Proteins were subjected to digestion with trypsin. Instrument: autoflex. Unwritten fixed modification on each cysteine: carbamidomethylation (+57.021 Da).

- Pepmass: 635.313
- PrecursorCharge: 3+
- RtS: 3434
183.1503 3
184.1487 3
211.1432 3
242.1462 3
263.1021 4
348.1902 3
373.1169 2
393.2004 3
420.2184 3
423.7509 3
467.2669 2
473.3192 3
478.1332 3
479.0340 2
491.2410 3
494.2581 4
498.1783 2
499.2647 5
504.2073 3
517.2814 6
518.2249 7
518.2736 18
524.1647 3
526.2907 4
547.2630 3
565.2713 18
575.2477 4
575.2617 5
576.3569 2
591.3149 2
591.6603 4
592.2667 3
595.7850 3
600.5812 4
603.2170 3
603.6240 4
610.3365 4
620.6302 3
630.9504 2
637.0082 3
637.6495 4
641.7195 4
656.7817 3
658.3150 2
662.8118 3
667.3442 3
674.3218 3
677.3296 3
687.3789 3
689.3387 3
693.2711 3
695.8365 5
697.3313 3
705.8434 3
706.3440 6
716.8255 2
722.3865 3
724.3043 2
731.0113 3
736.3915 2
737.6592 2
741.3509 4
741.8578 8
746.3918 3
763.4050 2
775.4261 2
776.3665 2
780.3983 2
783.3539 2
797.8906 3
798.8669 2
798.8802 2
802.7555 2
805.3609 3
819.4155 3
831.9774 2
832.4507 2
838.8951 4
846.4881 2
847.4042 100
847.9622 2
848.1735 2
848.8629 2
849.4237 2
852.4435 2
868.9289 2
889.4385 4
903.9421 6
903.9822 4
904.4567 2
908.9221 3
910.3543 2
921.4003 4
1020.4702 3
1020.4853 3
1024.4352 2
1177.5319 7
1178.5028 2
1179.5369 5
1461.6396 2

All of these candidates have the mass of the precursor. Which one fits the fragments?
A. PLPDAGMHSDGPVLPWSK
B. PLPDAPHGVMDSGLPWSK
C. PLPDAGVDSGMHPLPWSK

B.

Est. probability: 99%
Peak assignments: a2 = 183.1503, b2 = 211.1432, b8 2+ = 393.2004, y3 = 420.2184, b5 = 494.2581, y4-H2O = 499.2647, y4 = 517.2814, y16 3+ = 565.2713, b6 = 591.3149, y6 = 687.3789, y13-NH3 2+ = 697.3313, y13 2+ = 705.8434, y14 2+ = 741.3509, y15 2+ = 798.8802, y16-NH3 2+ = 838.8951, y16 2+ = 847.4042, y8 = 889.4385, y17 2+ = 903.9421, y9 = 1020.4853